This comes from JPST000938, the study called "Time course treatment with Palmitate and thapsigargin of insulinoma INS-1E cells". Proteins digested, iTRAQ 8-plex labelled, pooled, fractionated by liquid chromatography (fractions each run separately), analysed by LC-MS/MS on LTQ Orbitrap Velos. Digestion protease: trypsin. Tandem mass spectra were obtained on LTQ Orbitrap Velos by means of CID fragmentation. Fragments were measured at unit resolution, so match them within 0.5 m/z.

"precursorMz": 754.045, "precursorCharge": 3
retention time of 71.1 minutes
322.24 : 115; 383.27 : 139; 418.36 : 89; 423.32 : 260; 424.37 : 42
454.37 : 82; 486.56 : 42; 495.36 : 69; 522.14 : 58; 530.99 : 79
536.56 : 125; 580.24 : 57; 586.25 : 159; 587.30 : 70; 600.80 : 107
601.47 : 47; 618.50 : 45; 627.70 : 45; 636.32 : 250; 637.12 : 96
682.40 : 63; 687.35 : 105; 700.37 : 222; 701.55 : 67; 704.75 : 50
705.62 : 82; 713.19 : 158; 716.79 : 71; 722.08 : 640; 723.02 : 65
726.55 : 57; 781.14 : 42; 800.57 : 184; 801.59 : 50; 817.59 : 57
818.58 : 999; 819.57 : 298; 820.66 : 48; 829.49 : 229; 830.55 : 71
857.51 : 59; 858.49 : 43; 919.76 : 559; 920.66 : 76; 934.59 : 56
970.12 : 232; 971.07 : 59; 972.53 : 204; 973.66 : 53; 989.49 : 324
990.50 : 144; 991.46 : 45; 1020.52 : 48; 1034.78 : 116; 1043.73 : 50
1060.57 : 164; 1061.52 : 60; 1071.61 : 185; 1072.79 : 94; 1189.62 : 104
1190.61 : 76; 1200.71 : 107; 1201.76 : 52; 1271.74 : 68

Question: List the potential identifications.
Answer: [iTRAQ8plex]-IAESLPGVEAC[Carbamidomethyl]ENYTFR (0.99)

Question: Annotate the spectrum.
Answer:
322.24: y2
423.32: y3
700.37: y5
829.49: y6
989.49: y7
495.36: y7++
1060.57: y8
530.99: y8++
1189.62: y9
722.08: y12++
418.36: b1
618.50: b3
818.58: b5
972.53: b7
1071.61: b8
536.56: b8++
1200.71: b9
600.80: b9++
1271.74: b10
781.14: b12++
919.76: b14++
970.12: b15++
682.40: y5-H2O
800.57: b5-H2O
1034.78: b16-H2O++
586.25: y4 or y9-H2O++
424.37: y3 iso1
701.55: y5 iso1
801.59: b5-H2O iso1
819.57: b5 iso1
830.55: y6 iso1
973.66: b7 iso1
990.50: y7 iso1
1061.52: y8 iso1
1072.79: b8 iso1
1190.61: y9 iso1
1201.76: b9 iso1

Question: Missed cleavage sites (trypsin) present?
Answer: No site was missed.

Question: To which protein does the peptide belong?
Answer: [histone H3]-lysine(4) N-methyltransferase (Kmt2c, A0ABK0LYY3, Rattus norvegicus), residues 4766 to 4782 (shared; other genes: 1).